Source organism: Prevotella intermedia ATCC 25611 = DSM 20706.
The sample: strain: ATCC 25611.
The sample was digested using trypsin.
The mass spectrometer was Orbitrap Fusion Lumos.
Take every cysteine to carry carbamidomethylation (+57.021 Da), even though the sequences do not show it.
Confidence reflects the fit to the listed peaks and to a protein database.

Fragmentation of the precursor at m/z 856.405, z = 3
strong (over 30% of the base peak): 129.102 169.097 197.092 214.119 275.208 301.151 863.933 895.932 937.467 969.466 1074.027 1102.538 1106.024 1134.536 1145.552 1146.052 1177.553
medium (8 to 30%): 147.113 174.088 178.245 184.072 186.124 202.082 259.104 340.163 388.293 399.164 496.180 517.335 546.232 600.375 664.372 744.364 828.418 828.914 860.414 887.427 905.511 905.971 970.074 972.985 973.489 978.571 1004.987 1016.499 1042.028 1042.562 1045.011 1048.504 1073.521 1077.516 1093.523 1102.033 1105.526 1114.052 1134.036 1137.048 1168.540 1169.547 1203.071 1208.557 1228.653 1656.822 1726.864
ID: VNSGGGSAFASEQM(ox)WHQIM(ox)ELKK (0.99)
PTMs: oxidation on M14 and oxidation on M19
Molecular formula: C110H171N31O36S2
Monoisotopic mass: 2566.1944 Da
Explained intensity: 79%
Cleavages seen: 15 of 22
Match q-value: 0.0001
Neutral mass: 2566.193 Da
Annotated peaks: y1-H2O+ at 129.102, y1+ at 147.113, int NS-CO at 174.088, int NS-H2O at 184.072, a2+ at 186.124, b2-NH3+ at 197.092, int NS at 202.082, b2+ at 214.119, int NSG at 259.104, y2+ at 275.208, b3+ at 301.151, b4-H2O+ at 340.163, y3+ at 388.293, y4+ at 517.335, y5-CH4SO+ at 600.375, y5+ at 664.372, y13-CH4SO++ at 828.418, y13-CH4SO++ isotope at 828.914, y13++ at 860.414, y14-CH4SO++ at 863.933, y14-NH3++ at 887.427, y14++ at 895.932, y7+ at 905.511, y15-CH4SO++ at 937.467, y15++ at 969.466, y16-CH4SO++ at 972.985, y16-CH4SO++ isotope at 973.489, y8-CH4SO+ at 978.571, y16++ at 1004.987, y17-CH4SO++ at 1016.499, y17++ at 1048.504, y19-CH4SO++ at 1073.521, y19-CH4SO++ isotope at 1074.027, y20-CH4SO++ at 1102.033, y20-CH4SO++ isotope at 1102.538, y19++ at 1105.526, y19++ isotope at 1106.024, y20++ at 1134.036, y20++ isotope at 1134.536, y21-CH4SO++ at 1145.552, y21-CH4SO++ isotope at 1146.052, y21-H2O++ at 1168.540, y21++ at 1177.553, y9+ at 1228.653, y14-CH4SO+ at 1726.864